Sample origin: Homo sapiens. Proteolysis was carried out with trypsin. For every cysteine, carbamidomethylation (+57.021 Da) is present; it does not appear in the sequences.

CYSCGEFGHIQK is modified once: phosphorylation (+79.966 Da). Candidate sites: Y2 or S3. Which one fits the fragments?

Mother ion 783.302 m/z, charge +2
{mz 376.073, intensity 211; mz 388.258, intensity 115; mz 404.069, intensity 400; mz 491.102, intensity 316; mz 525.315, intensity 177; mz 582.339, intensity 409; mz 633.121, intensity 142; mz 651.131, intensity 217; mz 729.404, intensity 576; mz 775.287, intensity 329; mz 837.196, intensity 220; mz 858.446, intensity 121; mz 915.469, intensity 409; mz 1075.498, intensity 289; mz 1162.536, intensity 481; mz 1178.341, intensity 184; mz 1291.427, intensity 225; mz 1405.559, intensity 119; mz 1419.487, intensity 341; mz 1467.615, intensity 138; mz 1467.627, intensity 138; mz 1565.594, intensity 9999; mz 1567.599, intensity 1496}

Evidence: b2 at 404.069 and y10 at 1162.536. Fits Y2. Does not fit S3. Site assignment: Y2 (CY(+79.97)SCGEFGHIQK).

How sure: 99%
Fragment ions:
1565.594  parent
729.404  y6
1162.536  y10
582.339  y5
915.469  y8
404.069  b2
1419.487  b11
491.102  b3
1075.498  y9
1291.427  b10
837.196  b6
651.131  b4
376.073  a2
1178.341  b9
525.315  y4
633.121  b4-H2O
858.446  y7
1405.559  y11
388.258  y3